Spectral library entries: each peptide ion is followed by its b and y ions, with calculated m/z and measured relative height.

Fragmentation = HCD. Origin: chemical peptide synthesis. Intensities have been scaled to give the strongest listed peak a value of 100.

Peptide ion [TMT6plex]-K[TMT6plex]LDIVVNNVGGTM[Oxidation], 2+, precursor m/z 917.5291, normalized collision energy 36
mz:620.9051 ab:100 "b7++"
mz:677.9266 ab:100 "b8++"
mz:815.5391 ab:66 "b3"
mz:166.0532 ab:63 "y1"
mz:563.8837 ab:58 "b6++"
mz:1027.6915 ab:46 "b5"
mz:267.1009 ab:37 "y2"
mz:928.6232 ab:35 "b4"
mz:587.4281 ab:22 "b1"
mz:1126.7600 ab:20 "b6"
mz:381.1439 ab:17 "y4"
mz:727.4608 ab:17 "b9++"
mz:1354.8458 ab:15 "b8"
mz:755.9715 ab:12 "b10++"
mz:1240.8030 ab:11 "b7"
mz:324.1224 ab:9 "y3"
mz:700.5121 ab:9 "b2"
mz:784.4822 ab:9 "b11++"
mz:480.2122 ab:7 "y5"
mz:1453.9143 ab:3 "b9"

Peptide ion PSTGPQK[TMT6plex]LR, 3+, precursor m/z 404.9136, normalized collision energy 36
mz:558.3403 ab:100 "y8++"
mz:514.8243 ab:43 "y7++"
mz:175.1190 ab:36 "y1"
mz:464.3005 ab:28 "y6++"
mz:435.7898 ab:14 "y5++"
mz:185.0921 ab:8 "b2"
mz:288.2030 ab:5 "y2"
mz:927.5937 ab:4 "y6"
mz:323.2341 ab:2 "y3++"
mz:343.1612 ab:2 "b4"
mz:387.2634 ab:2 "y4++"
mz:519.8109 ab:1 "b8++"

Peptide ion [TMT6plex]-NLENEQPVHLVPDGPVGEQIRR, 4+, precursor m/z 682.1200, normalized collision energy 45
mz:506.2883 ab:100 "y9++"
mz:586.3398 ab:73 "b3"
mz:700.3827 ab:63 "b4"
mz:175.1190 ab:61 "y1"
mz:957.4839 ab:54 "b6"
mz:829.4253 ab:50 "b5"
mz:457.2972 ab:48 "b2"
mz:344.2131 ab:37 "b1"
mz:612.3282 ab:25 "y11++"
mz:1011.5694 ab:17 "y9"
mz:1153.6051 ab:17 "b8"
mz:661.8624 ab:10 "y12++"
mz:702.3777 ab:9 "b10++"
mz:758.4268 ab:8 "y6"
mz:572.3627 ab:7 "y4"
mz:645.8356 ab:7 "b9++"
mz:718.4044 ab:6 "y13++"
mz:857.4952 ab:6 "y7"
mz:1126.5963 ab:6 "y10"
mz:477.7776 ab:5 "y8++"
mz:800.4382 ab:5 "b12++"
mz:1054.5366 ab:5 "b7"
mz:286.6850 ab:4 "y4++"
mz:331.2201 ab:3 "y2"
mz:444.3041 ab:3 "y3"
mz:563.8018 ab:3 "y10++"
mz:379.7170 ab:2 "y6++"

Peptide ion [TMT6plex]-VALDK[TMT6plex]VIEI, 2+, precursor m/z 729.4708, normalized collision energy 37
mz:542.8602 ab:100 "b6++"
mz:663.9235 ab:87 "b8++"
mz:599.4022 ab:85 "b7++"
mz:628.3867 ab:72 "b4"
mz:329.2386 ab:57 "b1"
mz:493.3260 ab:56 "b5++"
mz:830.5549 ab:38 "y5"
mz:400.2757 ab:37 "b2"
mz:1129.7030 ab:23 "y8"
mz:513.3598 ab:18 "b3"
mz:945.5818 ab:11 "y6"
mz:1058.6659 ab:9 "y7"
mz:985.6447 ab:2 "b5"
mz:1084.7130 ab:2 "b6"
mz:261.1445 ab:1 "y2"
mz:374.2286 ab:1 "y3"
mz:473.2970 ab:1 "y4"

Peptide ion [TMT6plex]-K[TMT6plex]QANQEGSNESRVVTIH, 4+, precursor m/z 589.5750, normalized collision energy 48
mz:156.0768 ab:100 "y1"
mz:450.7870 ab:13 "b4++"
mz:358.2470 ab:10 "b2++"
mz:393.7655 ab:7 "b3++"
mz:514.8163 ab:7 "b5++"
mz:294.2177 ab:6 "b1++"
mz:579.3376 ab:6 "b6++"
mz:596.6516 ab:6 "b12+++"
mz:269.1608 ab:4 "y2"
mz:607.8483 ab:4 "b7++"
mz:708.3858 ab:4 "b9++"
mz:587.4281 ab:3 "b1"
mz:651.3643 ab:3 "b8++"
mz:772.9071 ab:2 "b10++"
mz:816.4231 ab:2 "b11++"
mz:370.2085 ab:1 "y3"
mz:629.6743 ab:1 "b13+++"
mz:715.4867 ab:1 "b2"
mz:900.5667 ab:1 "b4"

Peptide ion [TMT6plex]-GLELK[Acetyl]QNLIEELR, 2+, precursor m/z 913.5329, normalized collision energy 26
mz:288.2030 ab:100 "y2"
mz:812.5079 ab:63 "b5"
mz:529.3184 ab:60 "b3"
mz:175.1190 ab:50 "y1"
mz:1538.8628 ab:50 "b11"
mz:417.2456 ab:48 "y3"
mz:1297.7474 ab:43 "y10"
mz:400.2757 ab:40 "b2"
mz:642.4024 ab:40 "b4"
mz:940.5665 ab:38 "b6"
mz:1409.8202 ab:38 "b10"
mz:584.3504 ab:36 "b8++"
mz:1014.5579 ab:36 "y8"
mz:1054.6094 ab:35 "b7"
mz:1167.6935 ab:34 "b8"
mz:1280.7776 ab:32 "b9"
mz:1539.8740 ab:31 "y12"
mz:1184.6633 ab:29 "y9"
mz:546.2882 ab:28 "y4"
mz:886.4993 ab:23 "y7"
mz:772.4564 ab:18 "y6"
mz:659.3723 ab:14 "y5"
mz:1651.9468 ab:14 "b12"
mz:287.1917 ab:13 "b1"

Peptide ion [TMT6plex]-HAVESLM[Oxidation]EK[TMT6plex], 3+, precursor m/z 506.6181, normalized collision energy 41
mz:438.2662 ab:100 "b2"
mz:367.2291 ab:64 "b1"
mz:505.3183 ab:64 "y2"
mz:376.2757 ab:57 "y1"
mz:537.3347 ab:42 "b3"
mz:666.3773 ab:33 "b4"
mz:753.4092 ab:24 "b5"
mz:333.6923 ab:20 "b4++"
mz:652.3537 ab:16 "y3"
mz:269.1710 ab:15 "b3++"
mz:219.6367 ab:14 "b2++"
mz:377.2083 ab:14 "b5++"
mz:184.1182 ab:7 "b1++"
mz:326.6805 ab:4 "y3++"
mz:507.2680 ab:3 "b7++"
mz:866.4933 ab:3 "b6"
mz:765.4378 ab:1 "y4"
mz:852.4698 ab:1 "y5"

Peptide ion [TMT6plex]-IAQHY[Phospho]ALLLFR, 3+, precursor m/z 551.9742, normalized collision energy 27
mz:461.7229 ab:100 "b5++"
mz:497.2415 ab:73 "b6++"
mz:553.7835 ab:65 "b7++"
mz:732.4767 ab:54 "y6"
mz:542.3500 ab:52 "b3"
mz:340.2081 ab:50 "b4++"
mz:975.5063 ab:36 "y7"
mz:548.3555 ab:33 "y4"
mz:610.3255 ab:32 "b8++"
mz:556.7863 ab:29 "y8++"
mz:435.2714 ab:24 "y3"
mz:661.4396 ab:22 "y5"
mz:175.1190 ab:11 "y1"
mz:666.8676 ab:8 "b9++"
mz:322.1874 ab:7 "y2"
mz:679.4089 ab:6 "b4"
mz:414.2914 ab:5 "b2"

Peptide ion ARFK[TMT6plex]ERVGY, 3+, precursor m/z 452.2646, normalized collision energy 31
mz:564.3242 ab:100 "y7++"
mz:182.0812 ab:29 "y1"
mz:431.2608 ab:25 "b5++"
mz:490.7899 ab:21 "y6++"
mz:239.1026 ab:19 "y2"
mz:494.2722 ab:13 "y4"
mz:623.3148 ab:11 "y5"
mz:228.1455 ab:7 "b2"
mz:366.7395 ab:7 "b4++"

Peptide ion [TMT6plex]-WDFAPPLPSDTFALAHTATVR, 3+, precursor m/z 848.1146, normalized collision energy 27
mz:749.3820 ab:100 "b4"
mz:743.8860 ab:77 "y14++"
mz:1056.5715 ab:69 "b7"
mz:848.9545 ab:62 "y16++"
mz:897.4809 ab:38 "y17++"
mz:684.3787 ab:31 "y6"
mz:755.4158 ab:31 "y7"
mz:868.4999 ab:23 "y8"
mz:939.5370 ab:23 "y9"
mz:547.3198 ab:15 "y5"
mz:1486.7649 ab:15 "y14"
mz:342.6930 ab:8 "y6++"
mz:470.2722 ab:8 "y9++"
mz:543.8063 ab:8 "y10++"
mz:594.3302 ab:8 "y11++"
mz:678.3448 ab:8 "b3"
mz:1086.6055 ab:8 "y10"

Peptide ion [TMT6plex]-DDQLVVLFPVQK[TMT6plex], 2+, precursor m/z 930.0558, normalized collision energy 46
mz:460.2241 ab:100 "b2"
mz:588.2827 ab:97 "b3"
mz:701.3668 ab:94 "b4"
mz:800.4351 ab:75 "b5"
mz:899.5035 ab:35 "b6"
mz:700.4555 ab:34 "y4"
mz:504.3343 ab:26 "y2"
mz:376.2757 ab:23 "y1"
mz:345.1971 ab:22 "b1"
mz:847.5239 ab:9 "y5"
mz:1012.5876 ab:8 "b7"
mz:603.4027 ab:6 "y3"
mz:960.6080 ab:2 "y6"
mz:1059.6764 ab:1 "y7"

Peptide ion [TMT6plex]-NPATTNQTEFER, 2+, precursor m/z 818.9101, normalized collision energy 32
mz:344.2131 ab:100 "b1"
mz:1293.6069 ab:73 "y11"
mz:175.1190 ab:23 "y1"
mz:451.2299 ab:14 "y3"
mz:512.3030 ab:12 "b3"
mz:1125.5171 ab:12 "y9"
mz:613.3507 ab:10 "b4"
mz:1186.5901 ab:10 "b9"
mz:1462.7012 ab:9 "b11"
mz:647.3071 ab:8 "y11++"
mz:1024.4694 ab:8 "y8"
mz:714.3984 ab:6 "b5"
mz:956.4999 ab:6 "b7"
mz:1196.5542 ab:6 "y10"
mz:828.4413 ab:5 "b6"
mz:923.4218 ab:5 "y7"
mz:441.2659 ab:4 "b2"
mz:681.3203 ab:4 "y5"
mz:809.3788 ab:4 "y6"
mz:1057.5476 ab:4 "b8"
mz:580.2725 ab:3 "y4"
mz:1333.6586 ab:3 "b10"
mz:304.1616 ab:2 "y2"
mz:563.2622 ab:1 "y9++"

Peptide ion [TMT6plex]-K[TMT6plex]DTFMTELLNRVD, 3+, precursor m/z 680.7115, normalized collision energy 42
mz:351.7312 ab:100 "b2++"
mz:656.3546 ab:80 "b7++"
mz:402.2550 ab:29 "b3++"
mz:541.3094 ab:29 "b5++"
mz:475.7892 ab:27 "b4++"
mz:591.8333 ab:23 "b6++"
mz:729.4254 ab:20 "y6"
mz:712.8966 ab:19 "b8++"
mz:959.5156 ab:16 "y8"
mz:616.3413 ab:13 "y5"
mz:1338.6722 ab:12 "y11"
mz:1090.5562 ab:11 "y9"
mz:858.4680 ab:10 "y7"
mz:702.4550 ab:8 "b2"
mz:826.4601 ab:8 "b10++"
mz:389.2143 ab:7 "y3"
mz:503.2572 ab:7 "y4"
mz:1237.6245 ab:6 "y10"
mz:294.2177 ab:5 "b1++"
mz:950.5712 ab:4 "b4"
mz:1453.6991 ab:4 "y12"
mz:233.1132 ab:3 "y2"
mz:587.4281 ab:3 "b1"
mz:1081.6116 ab:3 "b5"